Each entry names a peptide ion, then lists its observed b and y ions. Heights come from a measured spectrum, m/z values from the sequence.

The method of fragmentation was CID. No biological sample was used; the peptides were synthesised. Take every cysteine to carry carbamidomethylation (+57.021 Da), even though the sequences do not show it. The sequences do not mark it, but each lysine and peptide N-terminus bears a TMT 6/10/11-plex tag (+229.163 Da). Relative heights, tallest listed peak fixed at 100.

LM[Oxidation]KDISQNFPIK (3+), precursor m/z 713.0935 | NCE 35
m/z:293.710, abundance:3, ann:y3²⁺
m/z:343.254, abundance:5, ann:b1
m/z:367.244, abundance:3, ann:y4²⁺
m/z:376.276, abundance:22, ann:y1
m/z:481.791, abundance:47, ann:b4²⁺
m/z:488.295, abundance:2, ann:y6²⁺
m/z:489.360, abundance:9, ann:y2
m/z:490.290, abundance:7, ann:b2
m/z:538.333, abundance:13, ann:b5²⁺
m/z:581.849, abundance:13, ann:b6²⁺
m/z:586.413, abundance:100, ann:y3
m/z:588.353, abundance:2, ann:y8²⁺
m/z:645.878, abundance:17, ann:b7²⁺
m/z:702.900, abundance:35, ann:b8²⁺
m/z:733.481, abundance:15, ann:y4
m/z:776.434, abundance:100, ann:b9²⁺
m/z:824.495, abundance:11, ann:y10²⁺
m/z:824.960, abundance:6, ann:b10²⁺
m/z:847.524, abundance:15, ann:y5
m/z:881.502, abundance:12, ann:b11²⁺
m/z:898.013, abundance:5, ann:y11²⁺
m/z:962.575, abundance:1, ann:b4
m/z:975.582, abundance:3, ann:y6
m/z:1062.615, abundance:7, ann:y7
m/z:1075.659, abundance:1, ann:b5
m/z:1175.699, abundance:20, ann:y8
m/z:1404.792, abundance:1, ann:b8
m/z:1551.860, abundance:1, ann:b9

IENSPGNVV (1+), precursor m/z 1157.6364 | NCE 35
m/z:343.254, abundance:5, ann:b1
m/z:472.297, abundance:14, ann:b2
m/z:485.272, abundance:7, ann:y5
m/z:572.304, abundance:3, ann:y6
m/z:586.340, abundance:23, ann:b3
m/z:673.372, abundance:65, ann:b4
m/z:770.425, abundance:2, ann:b5
m/z:815.389, abundance:3, ann:y8
m/z:827.446, abundance:7, ann:b6
m/z:941.489, abundance:63, ann:b7
m/z:1040.557, abundance:100, ann:b8

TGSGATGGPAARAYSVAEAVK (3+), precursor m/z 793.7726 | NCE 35
m/z:331.218, abundance:8, ann:b1
m/z:376.276, abundance:48, ann:y1
m/z:388.239, abundance:4, ann:b2
m/z:475.344, abundance:27, ann:y2
m/z:532.293, abundance:8, ann:b4
m/z:546.381, abundance:45, ann:y3
m/z:548.316, abundance:1, ann:y8²⁺
m/z:603.330, abundance:21, ann:b5
m/z:607.328, abundance:25, ann:b12²⁺
m/z:642.847, abundance:13, ann:b13²⁺
m/z:661.885, abundance:7, ann:y10²⁺
m/z:675.424, abundance:25, ann:y4
m/z:697.404, abundance:8, ann:y11²⁺
m/z:704.378, abundance:15, ann:b6
m/z:724.378, abundance:12, ann:b14²⁺
m/z:732.922, abundance:8, ann:y12²⁺
m/z:746.461, abundance:48, ann:y5
m/z:761.399, abundance:47, ann:b7
m/z:767.894, abundance:25, ann:b15²⁺
m/z:781.449, abundance:25, ann:y13²⁺
m/z:809.959, abundance:7, ann:y14²⁺
m/z:817.428, abundance:20, ann:b16²⁺
m/z:818.421, abundance:24, ann:b8
m/z:838.470, abundance:27, ann:y15²⁺
m/z:845.529, abundance:15, ann:y6
m/z:852.947, abundance:32, ann:b17²⁺
m/z:888.994, abundance:20, ann:y16²⁺
m/z:915.473, abundance:4, ann:b9
m/z:917.468, abundance:100, ann:b18²⁺
m/z:924.512, abundance:9, ann:y17²⁺
m/z:932.561, abundance:19, ann:y7
m/z:953.023, abundance:60, ann:y18²⁺
m/z:986.510, abundance:13, ann:b10
m/z:996.539, abundance:16, ann:y19²⁺
m/z:1002.521, abundance:61, ann:b20²⁺
m/z:1025.050, abundance:71, ann:y20²⁺
m/z:1057.548, abundance:11, ann:b11
m/z:1095.625, abundance:19, ann:y8
m/z:1166.662, abundance:17, ann:y9
m/z:1213.649, abundance:3, ann:b12
m/z:1447.749, abundance:3, ann:b14
m/z:1633.850, abundance:1, ann:b16
m/z:1833.929, abundance:1, ann:b18

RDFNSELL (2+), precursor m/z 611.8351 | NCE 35
m/z:245.186, abundance:4, ann:y2
m/z:381.708, abundance:5, ann:b4²⁺
m/z:386.271, abundance:3, ann:b1
m/z:425.224, abundance:9, ann:b5²⁺
m/z:461.261, abundance:1, ann:y4
m/z:489.746, abundance:100, ann:b6²⁺
m/z:501.298, abundance:17, ann:b2
m/z:546.288, abundance:97, ann:b7²⁺
m/z:575.304, abundance:1, ann:y5
m/z:648.367, abundance:2, ann:b3
m/z:722.372, abundance:3, ann:y6
m/z:762.410, abundance:2, ann:b4
m/z:849.442, abundance:2, ann:b5
m/z:978.484, abundance:12, ann:b6
m/z:1091.568, abundance:2, ann:b7

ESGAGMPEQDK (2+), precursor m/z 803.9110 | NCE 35
m/z:359.213, abundance:17, ann:b1
m/z:376.276, abundance:67, ann:y1
m/z:423.232, abundance:2, ann:y5²⁺
m/z:446.245, abundance:7, ann:b2
m/z:491.303, abundance:8, ann:y2
m/z:503.266, abundance:11, ann:b3
m/z:574.303, abundance:16, ann:b4
m/z:619.361, abundance:21, ann:y3
m/z:624.808, abundance:1, ann:y10²⁺
m/z:631.325, abundance:36, ann:b5
m/z:748.404, abundance:3, ann:y4
m/z:762.365, abundance:87, ann:b6
m/z:845.457, abundance:100, ann:y5
m/z:859.418, abundance:1, ann:b7
m/z:976.497, abundance:10, ann:y6
m/z:988.461, abundance:22, ann:b8
m/z:1033.519, abundance:27, ann:y7
m/z:1104.556, abundance:8, ann:y8
m/z:1116.519, abundance:8, ann:b9
m/z:1161.577, abundance:15, ann:y9
m/z:1231.546, abundance:79, ann:b10
m/z:1248.609, abundance:24, ann:y10

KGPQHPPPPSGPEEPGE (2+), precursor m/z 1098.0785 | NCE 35
m/z:587.428, abundance:8, ann:b1
m/z:644.450, abundance:3, ann:b2
m/z:657.273, abundance:2, ann:y6
m/z:714.294, abundance:2, ann:y7
m/z:741.502, abundance:2, ann:b3
m/z:769.946, abundance:2, ann:b11²⁺
m/z:869.561, abundance:12, ann:b4
m/z:882.994, abundance:12, ann:b13²⁺
m/z:898.379, abundance:5, ann:y9
m/z:947.515, abundance:45, ann:b14²⁺
m/z:995.432, abundance:26, ann:y10
m/z:996.041, abundance:11, ann:b15²⁺
m/z:1006.620, abundance:100, ann:b5
m/z:1024.552, abundance:3, ann:b16²⁺
m/z:1103.673, abundance:1, ann:b6
m/z:1189.537, abundance:76, ann:y12
m/z:1326.596, abundance:1, ann:y13
m/z:1538.884, abundance:2, ann:b11
m/z:1608.729, abundance:3, ann:y16

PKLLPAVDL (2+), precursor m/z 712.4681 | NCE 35
m/z:455.828, abundance:41, ann:b4²⁺
m/z:504.355, abundance:4, ann:b5²⁺
m/z:514.287, abundance:13, ann:y5
m/z:539.873, abundance:42, ann:b6²⁺
m/z:589.407, abundance:29, ann:b7²⁺
m/z:627.371, abundance:2, ann:y6
m/z:646.921, abundance:100, ann:b8²⁺
m/z:684.481, abundance:4, ann:b2
m/z:797.565, abundance:8, ann:b3
m/z:910.649, abundance:34, ann:b4
m/z:1078.739, abundance:2, ann:b6
m/z:1177.807, abundance:1, ann:b7

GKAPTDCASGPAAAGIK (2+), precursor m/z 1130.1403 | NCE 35
m/z:376.276, abundance:55, ann:y1
m/z:536.322, abundance:3, ann:y10²⁺
m/z:546.381, abundance:18, ann:y3
m/z:616.337, abundance:18, ann:y11²⁺
m/z:617.418, abundance:15, ann:y4
m/z:630.345, abundance:2, ann:b8²⁺
m/z:644.450, abundance:29, ann:b2
m/z:673.850, abundance:2, ann:y12²⁺
m/z:688.456, abundance:23, ann:y5
m/z:715.487, abundance:15, ann:b3
m/z:750.898, abundance:8, ann:b11²⁺
m/z:772.901, abundance:11, ann:y14²⁺
m/z:786.416, abundance:11, ann:b12²⁺
m/z:808.419, abundance:5, ann:y15²⁺
m/z:812.539, abundance:18, ann:b4
m/z:821.935, abundance:10, ann:b13²⁺
m/z:856.545, abundance:15, ann:y7
m/z:857.453, abundance:35, ann:b14²⁺
m/z:885.964, abundance:27, ann:b15²⁺
m/z:913.587, abundance:29, ann:b5
m/z:942.506, abundance:32, ann:b16²⁺
m/z:987.048, abundance:39, ann:y16²⁺
m/z:1000.599, abundance:21, ann:y9
m/z:1028.614, abundance:100, ann:b6
m/z:1071.636, abundance:23, ann:y10
m/z:1188.645, abundance:8, ann:b7
m/z:1231.667, abundance:56, ann:y11
m/z:1259.682, abundance:11, ann:b8
m/z:1346.694, abundance:15, ann:y12
m/z:1403.735, abundance:13, ann:b10
m/z:1447.741, abundance:6, ann:y13
m/z:1544.794, abundance:24, ann:y14
m/z:1571.825, abundance:13, ann:b12
m/z:1615.831, abundance:18, ann:y15
m/z:1642.862, abundance:18, ann:b13
m/z:1713.899, abundance:16, ann:b14
m/z:1770.921, abundance:10, ann:b15
m/z:1884.005, abundance:39, ann:b16

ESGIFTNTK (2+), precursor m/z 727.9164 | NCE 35
m/z:359.213, abundance:46, ann:b1
m/z:376.276, abundance:43, ann:y1
m/z:420.245, abundance:2, ann:y5²⁺
m/z:446.245, abundance:19, ann:b2
m/z:477.323, abundance:31, ann:y2
m/z:503.266, abundance:41, ann:b3
m/z:505.298, abundance:6, ann:y7²⁺
m/z:548.814, abundance:6, ann:y8²⁺
m/z:591.366, abundance:39, ann:y3
m/z:616.350, abundance:83, ann:b4
m/z:692.414, abundance:73, ann:y4
m/z:763.419, abundance:36, ann:b5
m/z:839.482, abundance:100, ann:y5
m/z:864.466, abundance:20, ann:b6
m/z:952.567, abundance:13, ann:y6
m/z:978.509, abundance:23, ann:b7
m/z:1009.588, abundance:34, ann:y7
m/z:1079.557, abundance:25, ann:b8
m/z:1096.620, abundance:66, ann:y8

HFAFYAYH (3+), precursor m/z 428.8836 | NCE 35
m/z:156.077, abundance:18, ann:y1
m/z:184.118, abundance:3, ann:b1²⁺
m/z:257.652, abundance:72, ann:b2²⁺
m/z:277.124, abundance:9, ann:y4²⁺
m/z:293.171, abundance:100, ann:b3²⁺
m/z:319.140, abundance:9, ann:y2
m/z:350.658, abundance:31, ann:y5²⁺
m/z:366.705, abundance:22, ann:b4²⁺
m/z:367.229, abundance:91, ann:b1
m/z:386.177, abundance:11, ann:y6²⁺
m/z:390.177, abundance:26, ann:y3
m/z:448.237, abundance:31, ann:b5²⁺
m/z:459.711, abundance:6, ann:y7²⁺
m/z:483.755, abundance:30, ann:b6²⁺
m/z:514.298, abundance:19, ann:b2
m/z:553.241, abundance:60, ann:y4
m/z:565.287, abundance:5, ann:b7²⁺
m/z:585.335, abundance:44, ann:b3
m/z:700.309, abundance:75, ann:y5
m/z:732.403, abundance:10, ann:b4
m/z:771.346, abundance:10, ann:y6
m/z:966.503, abundance:4, ann:b6

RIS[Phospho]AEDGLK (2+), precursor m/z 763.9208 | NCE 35
m/z:331.208, abundance:3, ann:y4²⁺
m/z:369.199, abundance:1, ann:b4²⁺
m/z:376.276, abundance:23, ann:y1
m/z:386.271, abundance:11, ann:b1
m/z:395.729, abundance:1, ann:y5²⁺
m/z:489.360, abundance:2, ann:y2
m/z:491.234, abundance:3, ann:b6²⁺
m/z:499.355, abundance:10, ann:b2
m/z:519.745, abundance:1, ann:b7²⁺
m/z:546.381, abundance:100, ann:y3
m/z:571.289, abundance:3, ann:y8²⁺
m/z:576.287, abundance:11, ann:b8²⁺
m/z:661.408, abundance:18, ann:y4
m/z:666.354, abundance:34, ann:b3
m/z:737.391, abundance:7, ann:b4
m/z:790.451, abundance:10, ann:y5
m/z:861.488, abundance:18, ann:y6
m/z:866.433, abundance:13, ann:b5
m/z:981.460, abundance:48, ann:b6
m/z:1028.486, abundance:7, ann:y7
m/z:1038.482, abundance:2, ann:b7
m/z:1141.570, abundance:2, ann:y8
m/z:1151.566, abundance:9, ann:b8

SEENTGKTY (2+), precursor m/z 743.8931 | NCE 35
m/z:283.129, abundance:3, ann:y2
m/z:317.202, abundance:13, ann:b1
m/z:349.208, abundance:3, ann:y4²⁺
m/z:399.732, abundance:4, ann:y5²⁺
m/z:446.245, abundance:28, ann:b2
m/z:521.274, abundance:4, ann:y7²⁺
m/z:575.287, abundance:45, ann:b3
m/z:585.796, abundance:10, ann:y8²⁺
m/z:602.832, abundance:100, ann:b7²⁺
m/z:640.387, abundance:17, ann:y3
m/z:653.356, abundance:88, ann:b8²⁺
m/z:689.330, abundance:30, ann:b4
m/z:697.408, abundance:43, ann:y4
m/z:790.378, abundance:17, ann:b5
m/z:798.456, abundance:20, ann:y5
m/z:847.399, abundance:9, ann:b6
m/z:912.499, abundance:41, ann:y6
m/z:1041.541, abundance:29, ann:y7
m/z:1170.584, abundance:13, ann:y8

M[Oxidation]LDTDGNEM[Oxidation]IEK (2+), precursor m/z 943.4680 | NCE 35
m/z:376.276, abundance:22, ann:y1
m/z:377.206, abundance:9, ann:b1
m/z:490.290, abundance:4, ann:b2
m/z:505.318, abundance:13, ann:y2
m/z:605.317, abundance:41, ann:b3
m/z:765.438, abundance:11, ann:y4
m/z:878.413, abundance:1, ann:b6
m/z:894.480, abundance:6, ann:y5
m/z:992.456, abundance:3, ann:b7
m/z:1008.523, abundance:4, ann:y6
m/z:1065.545, abundance:100, ann:y7
m/z:1121.498, abundance:10, ann:b8
m/z:1180.572, abundance:7, ann:y8
m/z:1268.534, abundance:4, ann:b9
m/z:1281.619, abundance:57, ann:y9
m/z:1381.618, abundance:6, ann:b10
m/z:1396.646, abundance:7, ann:y10
m/z:1509.730, abundance:9, ann:y11
m/z:1510.660, abundance:17, ann:b11

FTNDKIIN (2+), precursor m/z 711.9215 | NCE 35
m/z:377.239, abundance:44, ann:b1
m/z:478.286, abundance:19, ann:b2
m/z:532.811, abundance:89, ann:b5²⁺
m/z:589.353, abundance:100, ann:b6²⁺
m/z:592.329, abundance:26, ann:b3
m/z:707.356, abundance:67, ann:b4
m/z:716.487, abundance:74, ann:y4
m/z:831.514, abundance:15, ann:y5
m/z:945.557, abundance:19, ann:y6
m/z:1046.604, abundance:63, ann:y7
m/z:1064.614, abundance:4, ann:b5
m/z:1177.698, abundance:4, ann:b6